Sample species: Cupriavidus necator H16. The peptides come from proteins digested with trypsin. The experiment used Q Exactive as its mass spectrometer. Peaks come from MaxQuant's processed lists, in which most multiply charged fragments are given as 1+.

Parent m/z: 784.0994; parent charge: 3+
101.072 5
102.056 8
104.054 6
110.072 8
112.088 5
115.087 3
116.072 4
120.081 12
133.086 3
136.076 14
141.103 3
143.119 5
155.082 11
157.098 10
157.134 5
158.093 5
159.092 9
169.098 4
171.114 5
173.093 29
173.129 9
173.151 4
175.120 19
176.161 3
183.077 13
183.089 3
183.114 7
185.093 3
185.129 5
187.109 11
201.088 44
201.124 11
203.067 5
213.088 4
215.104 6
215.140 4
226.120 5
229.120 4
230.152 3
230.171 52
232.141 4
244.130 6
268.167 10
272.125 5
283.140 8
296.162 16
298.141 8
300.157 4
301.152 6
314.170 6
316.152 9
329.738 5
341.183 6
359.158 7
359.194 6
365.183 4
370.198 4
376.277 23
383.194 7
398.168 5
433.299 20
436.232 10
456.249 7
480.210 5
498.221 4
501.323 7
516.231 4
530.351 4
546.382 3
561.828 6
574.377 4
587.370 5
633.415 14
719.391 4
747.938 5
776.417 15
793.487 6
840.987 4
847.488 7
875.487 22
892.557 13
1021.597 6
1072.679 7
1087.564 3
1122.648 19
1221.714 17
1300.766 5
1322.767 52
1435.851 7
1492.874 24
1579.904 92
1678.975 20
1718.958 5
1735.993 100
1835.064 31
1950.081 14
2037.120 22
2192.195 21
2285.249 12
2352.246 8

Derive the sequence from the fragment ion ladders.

Precursor record: m/z 784.0994 | charge 3+ | neutral mass 2349.276 Da.

We read the y series from the C-terminus, starting from water plus a proton (19.018):
y1 175.120: +156.102 = R
y2 232.141: +57.021 = G
y4 436.232: +204.091 = maybe F + G; order not shown
y5 793.487: +357.255 = K(+229.16)
y6 892.557: +99.070 = V
y7 1021.597: +129.040 = E
y8 1122.648: +101.051 = T
y9 1221.714: +99.066 = V
y10 1322.767: +101.053 = T
y11 1435.851: +113.084 = L/I
y12 1492.874: +57.023 = G
y13 1579.904: +87.030 = S
y14 1678.975: +99.071 = V
y15 1735.993: +57.018 = G
y16 1835.064: +99.071 = V
y17 1950.081: +115.017 = D
y18 2037.120: +87.039 = S
Delta mass, final y ion to intact peptide (MH+): 313.16 = a gap of unknown composition

The b-ion series, read from the N-terminus, with a start of 1.007 (one proton):
b2 201.088: +200.081 = maybe A + E; order not shown
b3 314.170: +113.082 = L/I
b5 516.231: +202.061 = maybe A + M, or D + S; order not shown

From these steps alone: [200.081]LSDVGVSGLTVTEVK[+229.1629][204.091]GR. L is written for L/I.

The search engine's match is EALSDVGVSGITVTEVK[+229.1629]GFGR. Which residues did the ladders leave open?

The gap of 200.081 is EA, calculated 200.080.
The gap of 204.091 is GF, calculated 204.090.
Its calculated mass is 2349.274 Da, and the precursor gives 2349.276.

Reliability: 0.99
Peaks accounted for: 102.056 [a1], 112.088 [immonium R-NH3], 120.081 [immonium F], 143.119 [internal GI-CO], 157.098 [internal VG], 157.134 [internal AL-CO], 158.093 [y1-NH3], 169.098 [internal VS-H2O], 171.114 [internal GI], 173.093 [a2], 173.129 [internal LS-CO], 175.120 [y1], 183.077 [b2-H2O], 183.114 [internal LS-H2O], 185.129 [internal AL], 187.109 [internal VS], 201.088 [b2], 201.124 [internal LS], 203.067 [internal SD], 215.104 [internal DV], 215.140 [internal IT], 226.120 [internal GVS-H2O], 229.120 [internal EV], 230.171 [intact tag], 232.141 [y2], 244.130 [internal GVS], 272.125 [internal DVG], 296.162 [b3-H2O], 298.141 [internal LSD-H2O], 301.152 [internal GVSG], 314.170 [b3], 316.152 [internal LSD], 359.158 [internal SDVG], 359.194 [internal SGIT], 383.194 [b4-H2O], 436.232 [y4], 498.221 [b5-H2O], 516.231 [b5], 561.828 [y8^2], 793.487 [y5], 892.557 [y6], 1021.597 [y7], 1122.648 [y8], 1221.714 [y9], 1322.767 [y10], 1435.851 [y11], 1492.874 [y12], 1579.904 [y13], 1678.975 [y14], 1718.958 [y15-NH3], 1735.993 [y15], 1835.064 [y16], 1950.081 [y17], 2037.120 [y18]